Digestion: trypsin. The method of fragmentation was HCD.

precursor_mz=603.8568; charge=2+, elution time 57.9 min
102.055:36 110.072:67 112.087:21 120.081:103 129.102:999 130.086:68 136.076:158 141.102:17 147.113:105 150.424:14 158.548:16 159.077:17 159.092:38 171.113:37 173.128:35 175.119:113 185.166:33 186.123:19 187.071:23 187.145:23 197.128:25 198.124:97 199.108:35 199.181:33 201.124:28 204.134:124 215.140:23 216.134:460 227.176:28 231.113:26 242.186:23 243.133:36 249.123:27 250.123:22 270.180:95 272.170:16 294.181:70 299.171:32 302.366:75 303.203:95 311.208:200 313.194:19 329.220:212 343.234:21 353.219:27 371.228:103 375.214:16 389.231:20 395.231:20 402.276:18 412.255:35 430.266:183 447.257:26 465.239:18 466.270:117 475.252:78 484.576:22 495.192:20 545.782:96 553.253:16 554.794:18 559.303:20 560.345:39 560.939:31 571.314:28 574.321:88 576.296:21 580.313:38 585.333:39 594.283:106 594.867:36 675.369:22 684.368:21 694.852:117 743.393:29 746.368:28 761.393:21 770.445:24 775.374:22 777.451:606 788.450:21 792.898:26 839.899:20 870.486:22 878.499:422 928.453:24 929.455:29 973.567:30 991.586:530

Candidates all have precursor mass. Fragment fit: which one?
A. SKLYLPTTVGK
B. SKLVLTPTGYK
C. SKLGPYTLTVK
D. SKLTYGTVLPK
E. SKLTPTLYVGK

SKLTPTLYVGK, listed as E.

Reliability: secure
Peak assignments: 129.102 [y1-H2O+], 777.451 [y7+], 991.586 [y9+], 216.134 [b2+], 878.499 [y8+], 329.220 [b3+], 311.208 [b3-H2O+], 430.266 [b4+], 136.076 [immonium Y], 204.134 [y2+], 466.270 [y4+], 147.113 [y1+], 371.228 [b7++], 198.124 [b2-H2O+], 303.203 [y3+], 574.321 [internal PTLYV], 130.086 [y1-NH3+], 560.345 [y10++], 412.255 [b4-H2O+], 199.108 [b2-NH3+], 973.567 [y9-H2O+], 197.128 [internal LT-H2O], 215.140 [internal LT], 242.186 [internal KL], 187.145 [internal LT-CO], 343.234 [internal KLT], 389.231 [y7++], 186.123 [y2-H2O+]